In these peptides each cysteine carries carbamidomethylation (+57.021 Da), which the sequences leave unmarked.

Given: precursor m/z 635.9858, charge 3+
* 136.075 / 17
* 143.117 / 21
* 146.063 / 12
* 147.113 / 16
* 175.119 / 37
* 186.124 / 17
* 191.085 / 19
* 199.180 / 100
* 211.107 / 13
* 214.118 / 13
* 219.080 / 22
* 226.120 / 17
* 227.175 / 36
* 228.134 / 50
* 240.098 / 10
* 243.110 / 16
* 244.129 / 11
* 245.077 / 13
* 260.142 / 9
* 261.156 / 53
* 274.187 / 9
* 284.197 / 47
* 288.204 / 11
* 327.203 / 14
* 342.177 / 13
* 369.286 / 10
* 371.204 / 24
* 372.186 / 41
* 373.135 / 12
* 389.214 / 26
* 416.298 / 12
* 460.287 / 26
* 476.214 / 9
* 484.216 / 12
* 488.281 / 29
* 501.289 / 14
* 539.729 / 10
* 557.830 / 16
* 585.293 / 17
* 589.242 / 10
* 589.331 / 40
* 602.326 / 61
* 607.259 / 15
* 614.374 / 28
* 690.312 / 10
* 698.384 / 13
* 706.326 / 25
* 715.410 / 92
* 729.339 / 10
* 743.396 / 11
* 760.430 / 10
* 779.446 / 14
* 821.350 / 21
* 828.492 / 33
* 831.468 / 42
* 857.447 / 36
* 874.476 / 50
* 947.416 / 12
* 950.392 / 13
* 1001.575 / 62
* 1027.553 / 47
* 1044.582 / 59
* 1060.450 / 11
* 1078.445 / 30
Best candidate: MSMKEVDEQLLNVQNK
ID confidence: 0.50
Other contenders: MSMKEVDEQILNVQNK, probability 0.50
These differ only by I and L, which have the same mass.
Peaks accounted for under the best match: {"147.113": "y_1", "191.085": "a_2", "219.080": "b_2", "244.129": "y_2-17", "261.156": "y_2", "327.203": "internal LNV", "342.177": "internal NVQ", "371.204": "y_3-18", "372.186": "y_3-17", "373.135": "internal DEQ", "389.214": "y_3", "476.214": "internal SMKE", "488.281": "y_4", "539.729": "b_9(2+)", "585.293": "y_5-17", "589.242": "b_5-18", "602.326": "y_5", "607.259": "b_5", "698.384": "y_6-17", "706.326": "b_6", "715.410": "y_6", "821.350": "b_7", "828.492": "y_7", "950.392": "b_8", "1060.450": "b_9-18", "1078.445": "b_9"}

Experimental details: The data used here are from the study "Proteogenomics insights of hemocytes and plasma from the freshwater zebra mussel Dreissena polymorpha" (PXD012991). The biological source of the sample is Dreissena polymorpha. The proteins underwent trypsin digestion. Mass spectrometer used: Q Exactive.